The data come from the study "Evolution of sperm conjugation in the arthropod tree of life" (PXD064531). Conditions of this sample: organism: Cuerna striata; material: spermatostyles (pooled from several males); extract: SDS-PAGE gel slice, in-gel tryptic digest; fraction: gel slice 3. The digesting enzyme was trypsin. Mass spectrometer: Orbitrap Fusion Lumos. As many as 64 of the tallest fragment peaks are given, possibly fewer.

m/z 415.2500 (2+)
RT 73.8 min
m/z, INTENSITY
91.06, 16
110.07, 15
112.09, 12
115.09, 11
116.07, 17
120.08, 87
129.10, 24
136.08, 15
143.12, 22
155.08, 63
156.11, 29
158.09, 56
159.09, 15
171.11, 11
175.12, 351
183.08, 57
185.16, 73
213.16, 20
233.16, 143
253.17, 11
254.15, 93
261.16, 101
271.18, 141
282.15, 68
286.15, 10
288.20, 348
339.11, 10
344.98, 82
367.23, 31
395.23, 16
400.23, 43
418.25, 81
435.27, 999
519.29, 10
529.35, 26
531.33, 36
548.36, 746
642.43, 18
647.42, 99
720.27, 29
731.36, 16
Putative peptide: (pyro)-QAVLFLR, 99%
Modified residues: cyclisation to pyroglutamate on the N-terminus
Molecular formula: C40H64N10O9
Theoretical neutral mass: 828.4858 Da
Error: -0.4 ppm
Share of listed intensity explained: 90%
Backbone bonds with an ion: 5 of 6
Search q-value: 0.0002
Protein: Large ribosomal subunit protein uL4 C-terminal domain-containing protein (g.11088, A0A1B6GVR5)
Measured neutral mass: 828.485 Da
Matched peaks: y1+ 175.12, y2+ 288.20, y3+ 435.27, y4+ 548.36, y5+ 647.42, b2+ 183.08, b3+ 282.15, b4+ 395.23, y1-NH3+ 158.09, y2-NH3+ 271.18, y3-NH3+ 418.25, y4-NH3+ 531.33, a2+ 155.08, a3+ 254.15, a4+ 367.23, int(AV-CO) 143.12, int(AV) 171.11, int(VL-CO) 185.16, int(VL) 213.16, int(LF-CO) 233.16, int(LF) 261.16, immonium R-NH3 112.09, immonium F 120.08